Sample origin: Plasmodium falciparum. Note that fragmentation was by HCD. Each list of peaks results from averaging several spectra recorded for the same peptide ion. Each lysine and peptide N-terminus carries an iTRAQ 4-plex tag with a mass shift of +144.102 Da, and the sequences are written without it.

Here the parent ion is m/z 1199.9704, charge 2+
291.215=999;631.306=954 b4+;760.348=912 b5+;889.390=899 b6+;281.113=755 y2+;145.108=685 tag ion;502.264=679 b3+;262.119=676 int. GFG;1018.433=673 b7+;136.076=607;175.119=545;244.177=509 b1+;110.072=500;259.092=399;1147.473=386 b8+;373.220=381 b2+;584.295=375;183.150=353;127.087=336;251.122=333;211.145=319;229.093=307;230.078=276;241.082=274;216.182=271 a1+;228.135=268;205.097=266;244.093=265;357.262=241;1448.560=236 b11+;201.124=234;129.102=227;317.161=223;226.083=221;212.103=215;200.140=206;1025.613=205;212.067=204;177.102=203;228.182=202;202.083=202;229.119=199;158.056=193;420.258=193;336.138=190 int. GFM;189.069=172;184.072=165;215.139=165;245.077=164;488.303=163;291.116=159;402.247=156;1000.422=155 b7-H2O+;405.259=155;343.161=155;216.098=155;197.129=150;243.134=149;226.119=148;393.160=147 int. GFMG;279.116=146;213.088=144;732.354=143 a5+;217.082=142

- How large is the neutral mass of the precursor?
  Subtract 1.00728 from the m/z and multiply the result by 2: 2397.926 Da.

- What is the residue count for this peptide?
  Its length is 19 residues.

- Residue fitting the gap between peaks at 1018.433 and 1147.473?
  With a residue mass of 129.043, glutamate (E) matches the gap of 129.040.

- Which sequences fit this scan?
  VEEEEEEEEDGFMGFGMFD (prob. 99%)

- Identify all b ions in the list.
  b1, b2, b3, b4, b5, b6, b7, b8 and b11.

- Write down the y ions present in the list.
  y2.

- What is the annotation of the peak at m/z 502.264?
  Peak at m/z 502.264, assigned b3+: the first 3 residues (VEE), charge 1+.